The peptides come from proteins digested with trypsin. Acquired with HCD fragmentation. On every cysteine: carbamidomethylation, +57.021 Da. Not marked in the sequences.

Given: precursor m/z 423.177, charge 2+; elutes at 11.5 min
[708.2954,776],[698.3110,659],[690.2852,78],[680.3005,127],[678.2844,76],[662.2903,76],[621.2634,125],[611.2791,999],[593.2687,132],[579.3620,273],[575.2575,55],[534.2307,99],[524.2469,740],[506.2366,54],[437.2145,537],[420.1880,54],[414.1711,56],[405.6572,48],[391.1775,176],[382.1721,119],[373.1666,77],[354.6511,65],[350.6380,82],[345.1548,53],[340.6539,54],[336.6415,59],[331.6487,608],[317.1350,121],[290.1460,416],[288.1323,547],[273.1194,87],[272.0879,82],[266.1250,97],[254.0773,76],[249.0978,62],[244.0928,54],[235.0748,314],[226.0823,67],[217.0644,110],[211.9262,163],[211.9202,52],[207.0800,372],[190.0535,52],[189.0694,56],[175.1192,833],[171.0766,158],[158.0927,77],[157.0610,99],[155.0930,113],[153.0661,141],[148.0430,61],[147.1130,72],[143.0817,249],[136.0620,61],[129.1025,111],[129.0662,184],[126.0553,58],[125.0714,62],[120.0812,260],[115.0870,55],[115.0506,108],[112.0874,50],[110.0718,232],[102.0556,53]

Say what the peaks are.
ion	m/z
y(1)	175.1192
y(2)	290.1460
y(3)	437.2145
y(4)	524.2469
y(5)	611.2791
y(6)	698.3110
b(2)	235.0748
y(1)-NH3	158.0927
y(2)-NH3	273.1194
y(3)-NH3	420.1880
y(4)-H2O	506.2366
y(5)-H2O	593.2687
y(6)-H2O	680.3005
y(6)-H2O^2	340.6539
b(2)-CH4SO	171.0766
b(2)-H2O	217.0644
a(2)	207.0800
prec-CH4SO^2	391.1775
prec-H2O^2	414.1711
immonium R-NH3	112.0874
immonium F	120.0812

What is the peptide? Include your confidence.
M[Oxidation]SSSFDR (0.99)

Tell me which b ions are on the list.
b2.

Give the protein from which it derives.
Myelin expression factor 2 (Myef2, Q8C854), residues 471 to 477.